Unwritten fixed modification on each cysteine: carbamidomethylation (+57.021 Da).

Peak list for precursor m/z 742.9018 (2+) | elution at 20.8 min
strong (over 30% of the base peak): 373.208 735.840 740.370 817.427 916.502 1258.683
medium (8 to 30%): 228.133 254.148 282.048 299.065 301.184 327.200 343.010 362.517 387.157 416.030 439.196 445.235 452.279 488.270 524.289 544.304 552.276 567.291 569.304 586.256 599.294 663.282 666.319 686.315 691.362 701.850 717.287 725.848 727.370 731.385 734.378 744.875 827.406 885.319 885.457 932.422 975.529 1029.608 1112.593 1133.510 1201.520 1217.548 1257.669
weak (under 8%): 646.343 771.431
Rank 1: NINNIVLHGHPEK
Chance of being right: 99%
Calculated monoisotopic mass: 1483.7896 Da
Intensity explained: 36%
Backbone bonds with an ion: 6 of 12
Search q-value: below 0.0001
Measured neutral mass: 1483.789 Da
Stretches of unproven order: N1-I2, N3-I5, L7-H8, P11-K13
Fragment matches: 373.21 -> y(3), 916.50 -> y(8), 817.43 -> y(7), 1257.67 -> y(11), 567.29 -> y(5), 569.30 -> b(5), 439.20 -> b(4)-NH3, 1112.59 -> b(10), 975.53 -> b(9), 552.28 -> b(5)-NH3, 734.38 -> precursor-NH3++, 228.13 -> b(2), 488.27 -> b(9)++, 327.20 -> internal NIV

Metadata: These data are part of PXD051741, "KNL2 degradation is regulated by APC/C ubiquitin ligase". Sample source (organism): Arabidopsis thaliana. Digested with trypsin. MS used: maXis.